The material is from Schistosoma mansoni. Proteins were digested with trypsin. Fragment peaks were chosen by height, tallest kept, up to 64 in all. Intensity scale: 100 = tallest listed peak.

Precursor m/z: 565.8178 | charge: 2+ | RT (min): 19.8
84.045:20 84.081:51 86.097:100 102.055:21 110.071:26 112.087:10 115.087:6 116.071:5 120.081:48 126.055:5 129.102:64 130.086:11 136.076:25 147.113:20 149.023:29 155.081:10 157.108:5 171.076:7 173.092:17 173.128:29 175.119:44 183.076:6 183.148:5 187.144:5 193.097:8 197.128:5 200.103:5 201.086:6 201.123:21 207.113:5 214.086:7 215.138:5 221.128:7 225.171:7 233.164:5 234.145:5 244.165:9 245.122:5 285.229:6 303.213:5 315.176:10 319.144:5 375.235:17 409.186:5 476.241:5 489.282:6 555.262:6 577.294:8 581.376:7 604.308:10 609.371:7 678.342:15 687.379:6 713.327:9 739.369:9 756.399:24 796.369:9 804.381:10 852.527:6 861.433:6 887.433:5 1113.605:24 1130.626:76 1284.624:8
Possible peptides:
  RIAQATDISR (prob. 0.90)
PTMs: none
Formula: C46H83N17O16
Mass error: +0.6 ppm
Share of listed intensity explained: 32%
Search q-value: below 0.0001
Taxon: Schistosoma mansoni
Stretches of unproven order: R1-I2, A3-D7, I8-S9
Identified fragments: 175.119 [y1] | 375.235 [y3] | 861.433 [y8] | 756.399 [b7] | 157.108 [y1-H2O] | 245.122 [y2-NH3] | 739.369 [b7-NH3] | 1130.626 [precursor] | 84.045 [imm(Q-NH3)] | 86.097 [imm(L/I)] | 112.087 [imm(R-NH3)]